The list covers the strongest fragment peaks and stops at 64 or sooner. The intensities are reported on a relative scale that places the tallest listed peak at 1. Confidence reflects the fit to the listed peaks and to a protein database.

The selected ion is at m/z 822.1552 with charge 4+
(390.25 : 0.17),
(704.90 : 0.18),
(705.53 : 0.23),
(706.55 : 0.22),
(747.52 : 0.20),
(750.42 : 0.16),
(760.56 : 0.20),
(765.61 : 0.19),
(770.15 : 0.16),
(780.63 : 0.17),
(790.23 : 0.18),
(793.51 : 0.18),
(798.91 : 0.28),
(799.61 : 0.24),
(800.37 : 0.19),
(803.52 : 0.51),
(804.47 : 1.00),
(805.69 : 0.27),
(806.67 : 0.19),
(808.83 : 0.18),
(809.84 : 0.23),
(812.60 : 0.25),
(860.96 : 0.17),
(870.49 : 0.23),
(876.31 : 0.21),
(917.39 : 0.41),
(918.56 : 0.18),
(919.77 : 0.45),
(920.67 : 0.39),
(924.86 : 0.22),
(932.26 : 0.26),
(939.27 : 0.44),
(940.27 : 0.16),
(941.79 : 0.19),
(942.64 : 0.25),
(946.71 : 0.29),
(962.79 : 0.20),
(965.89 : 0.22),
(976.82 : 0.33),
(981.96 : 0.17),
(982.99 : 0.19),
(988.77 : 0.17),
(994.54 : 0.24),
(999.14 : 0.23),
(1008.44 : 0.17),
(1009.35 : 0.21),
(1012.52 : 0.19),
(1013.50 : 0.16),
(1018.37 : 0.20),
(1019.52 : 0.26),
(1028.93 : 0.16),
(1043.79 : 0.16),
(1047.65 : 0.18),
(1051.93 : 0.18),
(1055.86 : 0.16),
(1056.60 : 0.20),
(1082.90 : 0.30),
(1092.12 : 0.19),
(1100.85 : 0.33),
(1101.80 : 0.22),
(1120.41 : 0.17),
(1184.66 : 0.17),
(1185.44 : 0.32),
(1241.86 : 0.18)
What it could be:
1) GVEMDAYEVGQEVKVEIFSAGEIVDVTGVSK picked at isotope +1 (70%)
2) GVEMDAYEVGQ(deam)EVKVEIFSAGEIVDVTGVSK (15%)
3) anything else (15%)
A deamidated peptide is hard to tell from a heavier isotope of the unmodified one.
Protein's organism: Bacillus subtilis; Observed mass: 3284.592 Da (M+1 peak)
Peak assignments (best match):
390.25 y4
705.53 y7
804.47 y8
917.39 y9
1043.79 y29³⁺
994.54 b9
939.27 b17²⁺
1012.52 b18²⁺
1120.41 b21²⁺
1184.66 b22²⁺
918.56 y9 13C

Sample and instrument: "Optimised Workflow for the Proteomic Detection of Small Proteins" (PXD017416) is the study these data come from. Organism: Bacillus subtilis subsp. subtilis str. 168. Recorded for this sample: strain: 168 trp+; material: cells (intracellular proteins); extract: Arg-C digest; method: LTQ Orbitrap Elite, CID. Method used for fragmentation: CID. Expect fragment mass errors of up to 0.5 m/z.